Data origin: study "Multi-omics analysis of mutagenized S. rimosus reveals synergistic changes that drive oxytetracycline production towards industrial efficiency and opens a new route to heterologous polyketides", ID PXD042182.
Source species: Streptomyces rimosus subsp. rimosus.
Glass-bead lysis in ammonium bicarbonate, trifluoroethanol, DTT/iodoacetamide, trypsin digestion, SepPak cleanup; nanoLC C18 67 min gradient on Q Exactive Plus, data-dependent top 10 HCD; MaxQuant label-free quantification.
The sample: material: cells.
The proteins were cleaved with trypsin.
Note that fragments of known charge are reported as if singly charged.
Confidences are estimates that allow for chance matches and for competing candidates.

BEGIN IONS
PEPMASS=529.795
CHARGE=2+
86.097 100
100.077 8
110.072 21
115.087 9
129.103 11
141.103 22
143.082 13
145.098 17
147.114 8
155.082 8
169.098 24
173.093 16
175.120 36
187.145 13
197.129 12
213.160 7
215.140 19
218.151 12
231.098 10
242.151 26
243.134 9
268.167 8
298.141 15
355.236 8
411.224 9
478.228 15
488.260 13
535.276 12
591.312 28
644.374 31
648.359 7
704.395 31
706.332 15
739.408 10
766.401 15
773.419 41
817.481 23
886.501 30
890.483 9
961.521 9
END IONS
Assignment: PAELITTDAK
Estimated probability: 0.90
Mods: none
Monoisotopic mass: 1057.5655 Da
From protein: Homoserine dehydrogenase (hom, A0ABY3YYX2)
Location: 57-66
Cleavage: one end was not made by the enzyme
Ion assignments: Imm-L/I (86.097), b2 (169.098), a2 (141.103), b3 (298.141), y2 (218.151), y5 (535.276), y1-H2O (129.103), b4 (411.224), y9 (961.521), y8 (890.483), y1 (147.114), y6 (648.359)